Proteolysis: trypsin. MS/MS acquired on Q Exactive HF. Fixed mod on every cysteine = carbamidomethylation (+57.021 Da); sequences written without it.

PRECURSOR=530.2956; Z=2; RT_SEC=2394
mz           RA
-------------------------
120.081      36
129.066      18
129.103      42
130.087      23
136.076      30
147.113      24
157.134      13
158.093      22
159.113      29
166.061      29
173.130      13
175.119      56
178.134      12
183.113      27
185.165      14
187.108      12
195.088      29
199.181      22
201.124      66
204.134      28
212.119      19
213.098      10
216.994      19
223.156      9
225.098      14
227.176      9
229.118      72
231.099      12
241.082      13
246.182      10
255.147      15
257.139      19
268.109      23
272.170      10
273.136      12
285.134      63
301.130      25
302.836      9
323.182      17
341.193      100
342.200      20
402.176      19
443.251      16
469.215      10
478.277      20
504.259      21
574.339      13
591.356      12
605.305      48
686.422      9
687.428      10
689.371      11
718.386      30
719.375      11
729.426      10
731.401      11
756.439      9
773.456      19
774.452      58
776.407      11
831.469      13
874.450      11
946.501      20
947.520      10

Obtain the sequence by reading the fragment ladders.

With m/z 530.2956 and charge 2+, the precursor has a neutral mass of 1058.577 Da.

y series read C-terminus first; origin at water plus a proton (19.018):
y1 147.113: +128.095 = K
y2 204.134: +57.021 = G
y3 341.193: +137.059 = H
y4 504.259: +163.066 = Y
y5 605.305: +101.046 = T
y6 718.386: +113.081 = L/I
y7 831.469: +113.083 = L/I
y8 946.501: +115.032 = D
Last y ion to MH+: 113.08 = L/I

Beginning at a proton (1.007), read the b ions from the N-terminus:
b2 229.118: +228.111 = possibly D + L/I, or E + V, or M + P
b3 342.200: +113.082 = L/I

With a calculated mass of 1058.576 Da, IDIITYHGK is the matched peptide. The masses do not tell L from I, so that choice is not read from the ladders.

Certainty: confident
Identified fragments: y1-H2O 129.10, y1-NH3 130.09, imm Y 136.08, y1 147.11, y2-NH3 187.11, a2 201.12, y2 204.13, b2 229.12, y3-H2O 323.18, y3 341.19, b3 342.20, internal TYH 402.18, internal DIIT 443.25, y4 504.26, y5 605.31, y6 718.39, y7 831.47, y8 946.50